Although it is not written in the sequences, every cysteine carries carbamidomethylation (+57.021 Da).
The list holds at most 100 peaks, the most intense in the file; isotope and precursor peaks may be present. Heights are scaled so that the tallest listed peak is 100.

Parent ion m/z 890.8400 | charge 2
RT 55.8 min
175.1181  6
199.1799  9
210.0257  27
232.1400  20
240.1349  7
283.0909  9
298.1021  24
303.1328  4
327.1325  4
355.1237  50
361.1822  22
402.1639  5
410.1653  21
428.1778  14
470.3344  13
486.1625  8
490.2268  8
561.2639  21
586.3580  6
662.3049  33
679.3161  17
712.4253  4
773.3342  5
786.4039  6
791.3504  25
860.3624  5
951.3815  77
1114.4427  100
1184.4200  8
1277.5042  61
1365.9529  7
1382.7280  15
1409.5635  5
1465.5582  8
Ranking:
1) EDAGMYYCETAEEGR	99%
Chemical formula: C72H105N19O30S2
Mass error: -3.5 ppm
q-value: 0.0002
Protein's organism: Salmo salar
Precursor neutral mass: 1779.665 Da
Cleavage: one end was not made by the enzyme
Stretches of unproven order: E1-A3, G4-M5
Marked peaks:
y1+: 175.1181
y2+: 232.1400
y3+: 361.1822
y4+: 490.2268
y5+: 561.2639
y6+: 662.3049
y7+: 791.3504
y8+: 951.3815
y9+: 1114.4427
y10+: 1277.5042
y12+: 1465.5582
y7-H2O+: 773.3342
b3-H2O+: 298.1021
b4-H2O+: 355.1237
b5-H2O+: 486.1625
internal-YY: 327.1325

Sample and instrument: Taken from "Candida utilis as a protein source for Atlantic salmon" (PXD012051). Sample source (organism): Salmo salar. Recorded for this sample: material: blood plasma. Digestion was done with trypsin. The measurements were made on Q Exactive.